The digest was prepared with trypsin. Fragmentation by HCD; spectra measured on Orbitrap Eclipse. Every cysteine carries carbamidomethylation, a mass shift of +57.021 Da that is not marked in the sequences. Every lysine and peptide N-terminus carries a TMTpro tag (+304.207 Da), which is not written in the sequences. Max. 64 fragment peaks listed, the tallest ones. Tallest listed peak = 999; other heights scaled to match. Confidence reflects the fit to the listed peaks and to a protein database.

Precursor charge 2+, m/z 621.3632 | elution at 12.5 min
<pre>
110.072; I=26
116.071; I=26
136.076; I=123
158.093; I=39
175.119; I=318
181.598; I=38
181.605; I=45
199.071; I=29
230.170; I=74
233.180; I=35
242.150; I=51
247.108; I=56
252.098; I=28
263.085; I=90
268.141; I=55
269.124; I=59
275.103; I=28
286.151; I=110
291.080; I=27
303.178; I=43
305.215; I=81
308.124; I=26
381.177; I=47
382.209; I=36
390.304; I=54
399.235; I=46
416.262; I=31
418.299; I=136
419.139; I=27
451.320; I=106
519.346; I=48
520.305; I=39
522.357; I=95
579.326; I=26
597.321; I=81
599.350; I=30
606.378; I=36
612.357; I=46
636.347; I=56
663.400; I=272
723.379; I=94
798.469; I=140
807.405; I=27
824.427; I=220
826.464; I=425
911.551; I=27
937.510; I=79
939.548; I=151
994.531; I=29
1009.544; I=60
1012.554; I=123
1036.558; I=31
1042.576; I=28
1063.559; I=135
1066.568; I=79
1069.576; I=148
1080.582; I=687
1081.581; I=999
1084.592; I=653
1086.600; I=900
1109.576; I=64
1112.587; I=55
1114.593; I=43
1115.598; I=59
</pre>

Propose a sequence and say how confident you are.
LTSGYLQR - 99%

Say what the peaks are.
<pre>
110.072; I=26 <unassigned>
116.071; I=26 <unassigned>
136.076; I=123 <immonium Y>
158.093; I=39 <y1-NH3>
175.119; I=318 <y1>
181.598; I=38 <unassigned>
181.605; I=45 <unassigned>
199.071; I=29 <unassigned>
230.170; I=74 <unassigned>
233.180; I=35 <unassigned>
242.150; I=51 <unassigned>
247.108; I=56 <unassigned>
252.098; I=28 <unassigned>
263.085; I=90 <unassigned>
268.141; I=55 <unassigned>
269.124; I=59 <unassigned>
275.103; I=28 <unassigned>
286.151; I=110 <y2-NH3>
291.080; I=27 <unassigned>
303.178; I=43 <y2>
305.215; I=81 <intact tag>
308.124; I=26 <SGY internal>
381.177; I=47 <unassigned>
382.209; I=36 <unassigned>
390.304; I=54 <a1>
399.235; I=46 <y3-NH3>
416.262; I=31 <y3>
418.299; I=136 <b1>
419.139; I=27 <unassigned>
451.320; I=106 <unassigned>
519.346; I=48 <b2>
520.305; I=39 <unassigned>
522.357; I=95 <unassigned>
579.326; I=26 <y4>
597.321; I=81 <unassigned>
599.350; I=30 <unassigned>
606.378; I=36 <b3>
612.357; I=46 <precursor-H2O 2+>
636.347; I=56 <y5>
663.400; I=272 <b4>
723.379; I=94 <y6>
798.469; I=140 <a5>
807.405; I=27 <y7-NH3>
824.427; I=220 <y7>
826.464; I=425 <b5>
911.551; I=27 <a6>
937.510; I=79 <unassigned>
939.548; I=151 <b6>
994.531; I=29 <unassigned>
1009.544; I=60 <unassigned>
1012.554; I=123 <unassigned>
1036.558; I=31 <unassigned>
1042.576; I=28 <unassigned>
1063.559; I=135 <unassigned>
1066.568; I=79 <unassigned>
1069.576; I=148 <unassigned>
1080.582; I=687 <unassigned>
1081.581; I=999 <unassigned>
1084.592; I=653 <unassigned>
1086.600; I=900 <unassigned>
1109.576; I=64 <unassigned>
1112.587; I=55 <unassigned>
1114.593; I=43 <unassigned>
1115.598; I=59 <unassigned>
</pre>